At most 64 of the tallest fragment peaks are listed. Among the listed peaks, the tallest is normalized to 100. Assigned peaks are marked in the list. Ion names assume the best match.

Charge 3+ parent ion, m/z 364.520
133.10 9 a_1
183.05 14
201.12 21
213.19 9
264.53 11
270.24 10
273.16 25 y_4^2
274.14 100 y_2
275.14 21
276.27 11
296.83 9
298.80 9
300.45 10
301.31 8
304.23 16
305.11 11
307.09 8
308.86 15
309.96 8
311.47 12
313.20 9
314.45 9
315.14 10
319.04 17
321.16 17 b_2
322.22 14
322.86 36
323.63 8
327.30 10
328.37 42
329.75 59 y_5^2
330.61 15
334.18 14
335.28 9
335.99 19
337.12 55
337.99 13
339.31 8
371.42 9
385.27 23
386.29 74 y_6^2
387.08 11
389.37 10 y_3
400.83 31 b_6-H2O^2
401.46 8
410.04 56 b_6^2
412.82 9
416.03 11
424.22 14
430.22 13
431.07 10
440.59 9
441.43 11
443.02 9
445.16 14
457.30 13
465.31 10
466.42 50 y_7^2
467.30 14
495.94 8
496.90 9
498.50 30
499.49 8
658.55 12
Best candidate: C[Carbamidomethyl]C[Carbamidomethyl]LLRDVR 99%
PTMs: carbamidomethylation on C1 and carbamidomethylation on C2; Calculated mass: 1090.5376 Da; Share of listed intensity explained: 37%; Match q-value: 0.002; Source protein: WAP four-disulfide core domain 2 (WFDC2, A0A8V0YTD7); Protein positions: 89-96; Organism: Gallus gallus; Precursor neutral mass: 1090.538 Da

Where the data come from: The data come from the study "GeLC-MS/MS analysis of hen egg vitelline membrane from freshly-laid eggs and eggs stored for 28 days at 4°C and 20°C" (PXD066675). The biological material was derived from Gallus gallus. Experimental condition: strain: Lohmann Tradition laying hens; material: egg vitelline membrane; time: 28 days storage; treatment: storage at 4 °C. The digesting enzyme was trypsin. MS instrument: LTQ Orbitrap Velos. The fragment scans are low resolution (about ±0.5 m/z).